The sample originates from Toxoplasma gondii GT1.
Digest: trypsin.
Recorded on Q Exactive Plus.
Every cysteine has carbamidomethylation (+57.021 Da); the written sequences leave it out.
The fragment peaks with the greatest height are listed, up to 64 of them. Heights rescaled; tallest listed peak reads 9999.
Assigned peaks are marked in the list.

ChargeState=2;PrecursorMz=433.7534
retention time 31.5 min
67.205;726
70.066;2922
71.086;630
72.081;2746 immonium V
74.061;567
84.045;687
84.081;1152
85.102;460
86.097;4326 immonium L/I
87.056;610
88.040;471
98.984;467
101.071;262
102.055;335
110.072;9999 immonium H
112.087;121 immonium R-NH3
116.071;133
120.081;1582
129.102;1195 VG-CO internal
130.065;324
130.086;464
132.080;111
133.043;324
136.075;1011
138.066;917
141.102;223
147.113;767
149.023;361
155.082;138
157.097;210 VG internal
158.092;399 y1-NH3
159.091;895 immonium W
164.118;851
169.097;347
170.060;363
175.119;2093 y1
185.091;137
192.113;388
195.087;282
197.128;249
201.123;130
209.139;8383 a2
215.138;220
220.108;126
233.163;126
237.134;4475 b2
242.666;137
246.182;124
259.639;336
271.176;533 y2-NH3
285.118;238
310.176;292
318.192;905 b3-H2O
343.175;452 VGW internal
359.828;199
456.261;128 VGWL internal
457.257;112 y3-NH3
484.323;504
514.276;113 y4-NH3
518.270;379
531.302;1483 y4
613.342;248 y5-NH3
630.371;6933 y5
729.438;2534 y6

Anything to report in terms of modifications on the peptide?
No, none.

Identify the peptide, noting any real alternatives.
HVVGWLR
Certainty: near certain
Could also be: none

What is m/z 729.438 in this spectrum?
The peak at m/z 729.438 comes from y6, that is, the last 6 residues (VVGWLR), charge 1+.

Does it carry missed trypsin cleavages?
No site was missed.